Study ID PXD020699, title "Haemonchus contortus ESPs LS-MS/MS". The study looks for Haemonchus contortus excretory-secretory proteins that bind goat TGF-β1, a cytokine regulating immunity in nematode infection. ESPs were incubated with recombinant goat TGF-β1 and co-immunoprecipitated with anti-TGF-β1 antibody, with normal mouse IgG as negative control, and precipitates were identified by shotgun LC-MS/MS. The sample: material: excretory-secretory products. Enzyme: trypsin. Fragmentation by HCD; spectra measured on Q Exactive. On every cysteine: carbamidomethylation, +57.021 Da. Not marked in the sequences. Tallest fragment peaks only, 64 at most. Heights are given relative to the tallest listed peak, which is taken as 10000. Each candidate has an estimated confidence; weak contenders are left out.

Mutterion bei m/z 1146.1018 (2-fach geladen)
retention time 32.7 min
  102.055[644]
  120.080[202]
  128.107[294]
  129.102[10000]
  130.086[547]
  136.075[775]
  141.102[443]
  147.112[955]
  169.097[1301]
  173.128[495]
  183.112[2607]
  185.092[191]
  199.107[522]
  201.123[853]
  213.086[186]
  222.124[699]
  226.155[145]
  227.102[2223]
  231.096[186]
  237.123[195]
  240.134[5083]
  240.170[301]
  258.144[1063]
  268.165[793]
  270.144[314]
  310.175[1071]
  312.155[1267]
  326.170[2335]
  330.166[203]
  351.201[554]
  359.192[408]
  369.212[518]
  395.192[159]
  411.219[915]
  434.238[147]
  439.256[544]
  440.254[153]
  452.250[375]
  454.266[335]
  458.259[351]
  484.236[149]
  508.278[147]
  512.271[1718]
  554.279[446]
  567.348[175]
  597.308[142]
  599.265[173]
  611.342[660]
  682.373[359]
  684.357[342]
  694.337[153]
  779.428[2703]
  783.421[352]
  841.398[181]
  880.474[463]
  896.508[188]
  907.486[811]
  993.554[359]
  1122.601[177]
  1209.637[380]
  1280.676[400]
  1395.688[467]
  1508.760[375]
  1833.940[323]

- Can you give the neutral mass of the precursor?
  2290.189 Da, from (m/z − 1.00728) × 2.

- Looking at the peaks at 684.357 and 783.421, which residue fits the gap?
  A residue mass of 99.068, that of valine (V), matches the observed gap of 99.064.

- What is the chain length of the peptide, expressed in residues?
  21 amino acid residues.

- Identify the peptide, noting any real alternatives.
  VTEKPEVIDASELTPAVTTYK (confidence 0.99)

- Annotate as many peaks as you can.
  imm E at 102.055; y1-H2O at 129.102; y1-NH3 at 130.086; imm Y at 136.075; y1 at 147.112; a2 at 173.128; b2-H2O at 183.112; b2 at 201.123; PAV internal at 268.165; TPA internal at 270.144; y2 at 310.175; b3-H2O at 312.155; PEV internal at 326.170; b3 at 330.166; TEK internal at 359.192; TPAV internal at 369.212; y3 at 411.219; PEVI internal at 439.256; b4-H2O at 440.254; KPEV internal at 454.266; b4 at 458.259; EKPE internal at 484.236; y4 at 512.271; PEVID internal at 554.279; y5 at 611.342; y6 at 682.373; b6 at 684.357; y7 at 779.428; b7 at 783.421; y8 at 880.474; b8 at 896.508; y9 at 993.554; y10 at 1122.601; y11 at 1209.637; y12 at 1280.676; y13 at 1395.688; y14 at 1508.760; y17 at 1833.940

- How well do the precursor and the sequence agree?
  We calculate m/z 1146.1045, so the error is -2.3 ppm.